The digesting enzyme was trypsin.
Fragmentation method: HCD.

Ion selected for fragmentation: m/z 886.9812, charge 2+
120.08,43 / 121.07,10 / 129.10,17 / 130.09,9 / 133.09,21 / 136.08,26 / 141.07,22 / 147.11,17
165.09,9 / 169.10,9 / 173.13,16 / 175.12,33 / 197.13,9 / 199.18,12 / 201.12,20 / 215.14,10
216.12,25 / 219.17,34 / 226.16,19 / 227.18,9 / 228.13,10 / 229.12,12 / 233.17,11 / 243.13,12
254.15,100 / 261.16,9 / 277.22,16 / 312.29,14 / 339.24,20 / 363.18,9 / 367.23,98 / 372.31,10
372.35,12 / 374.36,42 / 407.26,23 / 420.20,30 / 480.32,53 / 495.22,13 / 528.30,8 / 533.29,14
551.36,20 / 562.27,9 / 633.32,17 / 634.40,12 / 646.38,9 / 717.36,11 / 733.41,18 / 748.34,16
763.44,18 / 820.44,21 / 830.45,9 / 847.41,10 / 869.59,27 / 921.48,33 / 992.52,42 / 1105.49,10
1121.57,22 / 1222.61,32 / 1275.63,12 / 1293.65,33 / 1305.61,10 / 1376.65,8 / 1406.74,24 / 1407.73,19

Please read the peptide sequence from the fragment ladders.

Taking the precursor at m/z 886.9812 with its charge of 2+, we get a neutral mass of 1771.948 Da.

Beginning at water plus a proton (19.018), read the y ions from the C-terminus:
y1 175.12: +156.10 = R
y3 363.18: +188.06 = a mass that would fit G + M, or S + T
y4 420.20: +57.02 = G
y5 533.29: +113.09 = L/I
y7 733.41: +200.12 = a mass that would fit L/I + S, or T + V
y8 820.44: +87.03 = S
y9 921.48: +101.04 = T
y10 992.52: +71.04 = A
y11 1121.57: +129.05 = E
y12 1222.61: +101.04 = T
y13 1293.65: +71.04 = A
y14 1406.74: +113.09 = L/I
What is left from the last y ion to MH+: 366.22 = unidentified residues

For the b series, read from the N-terminus and start from a proton (1.007):
b1 141.07: +140.06 = P with the terminal +43.01
b2 254.15: +113.08 = L/I
b3 367.23: +113.08 = L/I
b4 480.32: +113.09 = L/I
b5 551.36: +71.04 = A

Partial sequence: (+43.01)-PLLLATEATS<200.12>LG<188.06>R. L stands for leucine or isoleucine, which have the same mass.

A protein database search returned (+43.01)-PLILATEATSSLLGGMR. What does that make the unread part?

- SL: calculated 200.116, observed 200.12
- GM: calculated 188.062, observed 188.06
The whole peptide comes to 1771.950 Da, against 1771.948 measured.

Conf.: near certain, 99%
What each peak is: 141.07 -> b1 | 173.13 -> int(SL-CO) | 175.12 -> y1 | 199.18 -> int(LI-CO) | 201.12 -> int(SL) | 226.16 -> a2 | 227.18 -> int(LI) | 228.13 -> int(LGG) | 254.15 -> b2 | 339.24 -> a3 | 363.18 -> y3 | 367.23 -> b3 | 420.20 -> y4 | 480.32 -> b4 | 533.29 -> y5 | 551.36 -> b5 | 634.40 -> b6-H2O | 733.41 -> y7 | 763.44 -> b7-H2O | 820.44 -> y8 | 921.48 -> y9 | 992.52 -> y10 | 1121.57 -> y11 | 1222.61 -> y12 | 1275.63 -> y13-H2O | 1293.65 -> y13 | 1406.74 -> y14